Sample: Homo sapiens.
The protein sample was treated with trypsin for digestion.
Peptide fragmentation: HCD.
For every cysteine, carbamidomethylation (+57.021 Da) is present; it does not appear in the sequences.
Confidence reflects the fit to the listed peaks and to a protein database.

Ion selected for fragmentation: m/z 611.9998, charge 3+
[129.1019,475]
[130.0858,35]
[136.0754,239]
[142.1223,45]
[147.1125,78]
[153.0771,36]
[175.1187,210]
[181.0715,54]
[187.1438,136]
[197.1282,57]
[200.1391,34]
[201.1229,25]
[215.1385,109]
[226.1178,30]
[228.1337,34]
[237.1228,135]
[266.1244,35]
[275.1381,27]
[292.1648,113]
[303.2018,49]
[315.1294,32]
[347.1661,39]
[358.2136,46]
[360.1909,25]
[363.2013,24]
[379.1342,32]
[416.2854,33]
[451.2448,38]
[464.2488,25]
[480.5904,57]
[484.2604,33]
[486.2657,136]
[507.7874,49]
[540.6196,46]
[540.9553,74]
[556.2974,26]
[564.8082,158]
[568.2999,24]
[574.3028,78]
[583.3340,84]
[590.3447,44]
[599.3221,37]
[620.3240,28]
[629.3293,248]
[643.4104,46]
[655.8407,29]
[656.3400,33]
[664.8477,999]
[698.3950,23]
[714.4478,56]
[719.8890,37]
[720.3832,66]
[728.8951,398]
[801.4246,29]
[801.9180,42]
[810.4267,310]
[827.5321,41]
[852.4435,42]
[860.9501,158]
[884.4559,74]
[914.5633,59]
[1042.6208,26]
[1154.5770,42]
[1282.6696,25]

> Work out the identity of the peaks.
y12^2+ at 664.8477, y13^2+ at 728.8951, y14^2+ at 810.4267, y11^2+ at 629.3293, imm. Y at 136.0754, y1 at 175.1187, y15^2+ at 860.9501, y10^2+ at 564.8082, a2 at 187.1438, y13^3+ at 486.2657, YK internal at 292.1648, b2 at 215.1385, y15^3+ at 574.3028, y8-NH3 at 884.4559, y14^3+ 13C at 540.9553, y13-NH3^2+ at 720.3832, b2-H2O at 197.1282, y9^2+ at 507.7874, y6^2+ at 358.2136, y14^3+ at 540.6196, y14-NH3^2+ at 801.9180, y15-NH3^2+ at 852.4435, y3 at 347.1661, y8^2+ at 451.2448, y5-NH3 at 599.3221, y13-H2O^2+ at 719.8890, NL internal at 228.1337, KA internal at 200.1391, y12-NH3^2+ at 656.3400, AEN internal at 315.1294, y12-H2O^2+ at 655.8407, y14-H2O^2+ at 801.4246, y11-H2O^2+ at 620.3240, y10-NH3^2+ at 556.2974, b3-H2O at 360.1909, TYKA internal at 464.2488, YKA internal at 363.2013, y6-NH3 at 698.3950

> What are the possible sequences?
1. ITYKAENLGEVLRGDR (0.99)